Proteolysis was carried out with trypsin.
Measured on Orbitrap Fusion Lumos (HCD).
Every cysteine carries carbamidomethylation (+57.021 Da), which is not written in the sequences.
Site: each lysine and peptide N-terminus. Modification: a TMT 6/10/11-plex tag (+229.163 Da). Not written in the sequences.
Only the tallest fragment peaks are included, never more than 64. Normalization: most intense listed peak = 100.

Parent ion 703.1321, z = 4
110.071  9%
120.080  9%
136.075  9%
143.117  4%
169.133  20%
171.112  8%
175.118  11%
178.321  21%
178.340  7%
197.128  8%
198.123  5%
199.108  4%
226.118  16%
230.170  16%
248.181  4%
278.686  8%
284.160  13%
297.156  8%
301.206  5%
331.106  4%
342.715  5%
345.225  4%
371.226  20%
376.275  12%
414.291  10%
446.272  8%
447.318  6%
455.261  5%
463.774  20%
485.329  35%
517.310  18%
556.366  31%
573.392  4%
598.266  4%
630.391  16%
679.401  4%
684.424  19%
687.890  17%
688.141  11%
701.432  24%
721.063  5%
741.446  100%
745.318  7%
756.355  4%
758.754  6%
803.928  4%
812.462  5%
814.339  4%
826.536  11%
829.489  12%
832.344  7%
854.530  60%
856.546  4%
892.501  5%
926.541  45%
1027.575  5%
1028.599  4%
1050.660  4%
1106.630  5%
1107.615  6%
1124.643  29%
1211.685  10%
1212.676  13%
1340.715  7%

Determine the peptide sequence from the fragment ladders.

The precursor sits at m/z 703.1321 with charge 4+, so the neutral mass is 2808.499 Da.

The y series is read from the C-terminus and starts from water plus a proton (19.018):
y1 175.118: +156.100 = R
y3 345.225: +170.107 = a gap consistent with A + V, or G + L/I
y4 446.272: +101.047 = T
y5 517.310: +71.038 = A
y6 630.391: +113.081 = L/I
y7 701.432: +71.041 = A
y8 829.489: +128.057 = Q
y9 926.541: +97.052 = P
y11 1124.643: +198.102 = a gap consistent with P + T
y12 1211.685: +87.042 = S
y13 1340.715: +129.030 = E
From the last y ion to the intact peptide (MH+): 1468.79 = a stretch that the mass alone does not identify

Beginning at a proton (1.007), read the b ions from the N-terminus:
b1 301.206: +300.199 = A with the terminal +229.16
b2 414.291: +113.085 = L/I
b3 485.329: +71.038 = A
b4 556.366: +71.037 = A
b5 684.424: +128.058 = Q
b6 741.446: +57.022 = G
b7 854.530: +113.084 = L/I
b9 1050.660: +196.130 = a gap consistent with P + V

Between the cleavages of b 1050.660 and y 1340.715, by the precursor mass: 419.14 = a stretch that the mass alone does not identify

So far the sequence reads ALAAQGL<gap 196.130><gap 419.14>ES<gap 198.102>PQALAT<gap 170.107>R, with masses in place of the unread parts. Any L could be I.

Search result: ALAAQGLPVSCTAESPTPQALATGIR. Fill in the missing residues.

PV weighs 196.121, for the gap of 196.130.
SC[Carbamidomethyl]TA weighs 419.147, for the gap of 419.14.
PT weighs 198.100, for the gap of 198.102.
GI weighs 170.106, for the gap of 170.107.
Whole peptide: calculated 2808.501 Da, measured 2808.499.

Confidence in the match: near certain, 99%
Explained peaks: 143.117 = internal GL-28, 169.133 = internal PV-28, 171.112 = internal GL, 175.118 = y1, 197.128 = internal PV, 198.123 = internal PQ-28, 199.108 = internal PT, 226.118 = internal PQ, 230.170 = tag ion, 284.160 = internal PVS, 297.156 = internal PQA, 301.206 = b1, 345.225 = y3, 414.291 = b2, 446.272 = y4, 455.261 = y9-17^2, 463.774 = y9^2, 485.329 = b3, 517.310 = y5, 556.366 = b4, 630.391 = y6, 684.424 = b5, 701.432 = y7, 741.446 = b6, 812.462 = y8-17, 826.536 = a7, 829.489 = y8, 854.530 = b7, 926.541 = y9, 1050.660 = b9, 1106.630 = y11-18, 1107.615 = y11-17, 1124.643 = y11, 1211.685 = y12, 1340.715 = y13